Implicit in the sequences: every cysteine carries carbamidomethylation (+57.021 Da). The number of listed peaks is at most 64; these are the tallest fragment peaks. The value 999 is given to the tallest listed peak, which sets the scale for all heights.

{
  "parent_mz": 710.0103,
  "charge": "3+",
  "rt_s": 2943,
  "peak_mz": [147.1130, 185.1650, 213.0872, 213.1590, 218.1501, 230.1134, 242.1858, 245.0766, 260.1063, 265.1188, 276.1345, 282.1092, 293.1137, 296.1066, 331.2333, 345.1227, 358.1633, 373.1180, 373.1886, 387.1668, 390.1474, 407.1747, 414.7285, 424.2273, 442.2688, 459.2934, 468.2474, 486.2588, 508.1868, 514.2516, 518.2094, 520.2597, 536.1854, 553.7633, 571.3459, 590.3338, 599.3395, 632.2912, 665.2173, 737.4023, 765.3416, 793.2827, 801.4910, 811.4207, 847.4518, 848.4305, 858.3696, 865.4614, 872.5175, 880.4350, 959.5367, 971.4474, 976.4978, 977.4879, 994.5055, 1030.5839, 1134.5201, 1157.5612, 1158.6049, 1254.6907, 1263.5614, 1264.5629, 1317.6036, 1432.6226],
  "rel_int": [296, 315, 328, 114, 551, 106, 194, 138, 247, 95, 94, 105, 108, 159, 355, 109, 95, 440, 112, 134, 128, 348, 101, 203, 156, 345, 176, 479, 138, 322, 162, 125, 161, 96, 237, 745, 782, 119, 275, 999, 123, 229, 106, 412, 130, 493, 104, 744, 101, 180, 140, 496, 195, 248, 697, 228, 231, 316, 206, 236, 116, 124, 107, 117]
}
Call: LKEDLPDCYEQFMQIAK - near certain, 99%
Modified residues: only the fixed ones; Molecular formula: C94H146N22O30S2; Theoretical neutral mass: 2127.0017 Da; Matched intensity: 76%; Bond coverage: 14 of 16; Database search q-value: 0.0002; Protein match: Pyruvate, phosphate dikinase (ppdK, B0MAG9); Protein positions: 294-310; Precursor neutral mass: 2127.009 Da; Residues whose order the peaks leave open: L1-K2, E3-D4
Explained peaks:
147.1130 → y1
213.0872 → PD internal
218.1501 → y2
242.1858 → b2
245.0766 → ED internal
260.1063 → MQ internal
265.1188 → YE-CO internal
276.1345 → QF internal
293.1137 → YE internal
331.2333 → y3
358.1633 → EDL internal
373.1180 → PDC internal
373.1886 → MQI internal
407.1747 → QFM internal
442.2688 → y4-NH3
459.2934 → y4
468.2474 → b4-H2O
486.2588 → b4
520.2597 → FMQI internal
536.1854 → PDCY internal
571.3459 → a5
590.3338 → y5
599.3395 → b5
632.2912 → b10++
737.4023 → y6
765.3416 → y12++
793.2827 → PDCYEQ internal
811.4207 → b7
848.4305 → y7-NH3
865.4614 → y7
971.4474 → b8
976.4978 → y8-H2O
977.4879 → y8-NH3
994.5055 → y8
1134.5201 → b9
1157.5612 → y9
1263.5614 → b10
1264.5629 → b10 isotope
1317.6036 → y10
1432.6226 → y11

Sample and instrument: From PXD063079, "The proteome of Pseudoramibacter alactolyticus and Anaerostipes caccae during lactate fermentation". Species in the dataset: Anaerostipes caccae and Pseudoramibacter alactolyticus. The proteins underwent trypsin digestion. The spectra come from Q Exactive, and fragmentation was by HCD.